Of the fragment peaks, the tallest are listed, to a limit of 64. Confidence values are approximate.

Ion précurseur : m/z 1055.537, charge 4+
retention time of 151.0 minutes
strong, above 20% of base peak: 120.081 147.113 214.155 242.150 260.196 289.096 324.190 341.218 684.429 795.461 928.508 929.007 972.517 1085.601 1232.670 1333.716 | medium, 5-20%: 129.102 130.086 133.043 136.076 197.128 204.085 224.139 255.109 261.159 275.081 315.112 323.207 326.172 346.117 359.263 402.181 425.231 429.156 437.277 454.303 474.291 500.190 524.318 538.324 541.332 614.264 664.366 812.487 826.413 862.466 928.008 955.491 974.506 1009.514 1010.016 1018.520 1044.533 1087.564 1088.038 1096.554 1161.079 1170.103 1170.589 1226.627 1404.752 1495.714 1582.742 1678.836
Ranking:
1. QLVLSTGYLSDNIFTHFVSSFIAGGC(+57.02)ATFLC(+57.02)QPLDVLK | 90%
Modified residues: carbamidomethylation on C26 and carbamidomethylation on C31 | Elemental formula: C193H296N46O56S2 | Calculated mass: 4218.1170 Da
Peak annotations: immonium F at 120.081 | y1-18 at 129.102 | y1-17 at 130.086 | immonium C(cam) at 133.043 | immonium Y at 136.076 | y1 at 147.113 | a2 at 214.155 | b2-18 at 224.139 | b2 at 242.150 | y2 at 260.196 | internal-IF at 261.159 | internal-GGC(+57.02) at 275.081 | internal-C(+57.02)Q at 289.096 | b3-18 at 323.207 | b3-17 at 324.190 | internal-PLD at 326.172 | b3 at 341.218 | internal-AGGC(+57.02) at 346.117 | y3 at 359.263 | internal-LC(+57.02)Q at 402.181 | b4-17 at 437.277 | b4 at 454.303 | y4 at 474.291 | internal-PLDVL at 538.324 | b5 at 541.332 | y6 at 684.429 | y7-17 at 795.461 | y7 at 812.487 | b8 at 862.466 | y8-17 at 955.491 | y8 at 972.517 | b18-18^2+ at 1009.514 | b18-17^2+ at 1010.016 | b18^2+ at 1018.520 | y9 at 1085.601 | b20-18^2+ at 1096.554 | b21-17^2+ at 1170.589 | b22-18^2+ at 1226.627 | y10 at 1232.670 | y11 at 1333.716 | y15 at 1678.836

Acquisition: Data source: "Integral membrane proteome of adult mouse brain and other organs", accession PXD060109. The sample was taken from Mus musculus. Recorded for this sample: genotype: wild type; material: lung; extract: integral membrane fraction (carbonate-extracted); time: adult. Proteins were cut into peptides with trypsin.